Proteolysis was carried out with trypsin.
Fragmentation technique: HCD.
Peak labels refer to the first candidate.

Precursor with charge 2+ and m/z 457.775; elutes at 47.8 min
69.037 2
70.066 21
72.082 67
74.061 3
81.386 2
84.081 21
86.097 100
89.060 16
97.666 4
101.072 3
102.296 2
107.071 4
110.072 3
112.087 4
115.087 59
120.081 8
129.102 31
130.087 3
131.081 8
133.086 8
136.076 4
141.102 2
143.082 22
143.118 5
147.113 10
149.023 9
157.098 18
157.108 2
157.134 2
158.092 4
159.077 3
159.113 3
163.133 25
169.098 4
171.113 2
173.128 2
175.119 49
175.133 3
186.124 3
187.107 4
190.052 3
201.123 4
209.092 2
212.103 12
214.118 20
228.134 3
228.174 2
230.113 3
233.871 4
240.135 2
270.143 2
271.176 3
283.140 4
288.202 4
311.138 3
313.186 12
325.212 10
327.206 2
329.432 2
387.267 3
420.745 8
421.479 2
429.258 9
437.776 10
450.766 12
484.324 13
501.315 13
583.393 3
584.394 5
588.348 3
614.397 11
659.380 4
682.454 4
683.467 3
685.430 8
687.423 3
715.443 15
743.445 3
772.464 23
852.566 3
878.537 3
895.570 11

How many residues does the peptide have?
Residues: 8.

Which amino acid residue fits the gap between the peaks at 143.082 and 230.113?
The gap comes to 87.031. The residue that fits is serine (S), residue mass 87.032.

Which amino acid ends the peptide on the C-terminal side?
R, arginine.

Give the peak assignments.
[(72.082, "immonium V"), (86.097, "immonium L/I"), (112.087, "immonium R-17"), (115.087, "a1"), (131.081, "int(SA-28)"), (143.082, "b1"), (157.108, "y1-18"), (158.092, "y1-17"), (159.077, "int(SA)"), (175.119, "y1"), (186.124, "int(NV-28)"), (212.103, "b2-18"), (214.118, "int(NV)"), (228.134, "int(LN)"), (230.113, "b2"), (271.176, "y2-17"), (283.140, "b3-18"), (288.202, "y2"), (387.267, "y3"), (501.315, "y4"), (614.397, "y5"), (685.430, "y6"), (772.464, "y7")]

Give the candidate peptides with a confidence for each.
(+43.01)-VSALNVLR [firm, 99%]

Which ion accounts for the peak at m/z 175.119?
The ion at m/z 175.119 is y1, corresponding to the last residue (R), charge 1+.

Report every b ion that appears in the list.
b1 and b2.

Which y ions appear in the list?
y1, y2, y3, y4, y5, y6 and y7.

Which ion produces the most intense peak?
Ion immonium L/I is the peak at m/z 86.097: the immonium ion of leucine or isoleucine.